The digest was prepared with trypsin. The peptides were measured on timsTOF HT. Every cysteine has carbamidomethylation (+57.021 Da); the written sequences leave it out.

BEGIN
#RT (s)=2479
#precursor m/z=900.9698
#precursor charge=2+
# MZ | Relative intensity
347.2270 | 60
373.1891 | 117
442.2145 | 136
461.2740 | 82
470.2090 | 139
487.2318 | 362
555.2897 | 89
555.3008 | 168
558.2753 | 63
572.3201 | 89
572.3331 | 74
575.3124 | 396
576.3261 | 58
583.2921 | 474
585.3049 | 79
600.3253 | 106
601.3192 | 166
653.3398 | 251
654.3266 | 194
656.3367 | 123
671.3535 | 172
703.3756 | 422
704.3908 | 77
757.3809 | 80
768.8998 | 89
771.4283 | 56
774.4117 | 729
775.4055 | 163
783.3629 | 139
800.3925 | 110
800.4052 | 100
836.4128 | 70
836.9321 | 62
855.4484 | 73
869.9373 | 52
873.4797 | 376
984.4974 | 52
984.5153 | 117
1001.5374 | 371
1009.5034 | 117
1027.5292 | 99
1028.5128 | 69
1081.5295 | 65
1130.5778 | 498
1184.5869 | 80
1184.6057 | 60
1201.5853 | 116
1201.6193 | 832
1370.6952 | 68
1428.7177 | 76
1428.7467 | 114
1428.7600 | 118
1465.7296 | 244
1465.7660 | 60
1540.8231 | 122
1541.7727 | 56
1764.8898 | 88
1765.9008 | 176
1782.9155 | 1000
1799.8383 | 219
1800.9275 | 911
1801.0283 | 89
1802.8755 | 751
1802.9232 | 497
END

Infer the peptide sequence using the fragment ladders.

The precursor is at m/z 900.9698, its charge is 2+, and its neutral mass is 1799.925 Da.

Reading from the C-terminal end, the y series starts at water plus a proton (19.018):
y 347.2270: +328.2092 = an unassigned stretch
y 461.2740: +114.0470 = N
y 575.3124: +114.0384 = N
y 703.3756: +128.0632 = Q
y 774.4117: +71.0361 = A
y 873.4797: +99.0680 = V
y 1001.5374: +128.0577 = Q
y 1130.5778: +129.0404 = E
y 1201.6193: +71.0415 = A
y 1428.7467: +227.1274 = a gap that could be A + R, or L/I + N, or Q + V
From the end of the y ladder to the whole peptide (MH+): 372.19 = an unassigned stretch

b ladder (N-terminus first), start = proton (1.007):
b 373.1891: +372.1818 = an unassigned stretch
b 487.2318: +114.0427 = N
b 600.3253: +113.0935 = L/I
b 671.3535: +71.0282 = A
b 800.3925: +129.0390 = E
b 1027.5292: +227.1367 = a gap that could be A + R, or L/I + N, or Q + V

Reading, N- to C-terminus: [372.1818 Da]NLAEQVAQNN[328.2092 Da] (unresolved stretches are given as masses). Leu and Ile weigh the same, so both are written L.

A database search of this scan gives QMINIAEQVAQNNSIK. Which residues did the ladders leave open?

372.1818: QMI, 372.183 by calculation
328.2092: SIK, 328.211 by calculation
Calculated mass 1799.920 Da; observed 1799.925 Da.

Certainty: firm
Ions assigned: 347.2270 y3+, 373.1891 b3+, 461.2740 y4+, 470.2090 b4-NH3+, 487.2318 b4+, 572.3201 a5+, 575.3124 y5+, 583.2921 b5-NH3+, 600.3253 b5+, 601.3192 y11++, 653.3398 b6-H2O+, 654.3266 b6-NH3+, 671.3535 b6+, 703.3756 y6+, 757.3809 y7-NH3+, 771.4283 y14++, 774.4117 y7+, 783.3629 b7-NH3+, 800.3925 b7+, 836.9321 y15++, 873.4797 y8+, 984.5153 y9-NH3+, 1001.5374 y9+, 1009.5034 b9-H2O+, 1027.5292 b9+, 1081.5295 b10-NH3+, 1130.5778 y10+, 1184.5869 y11-NH3+, 1201.6193 y11+, 1428.7467 y13+, 1800.9275 precursor+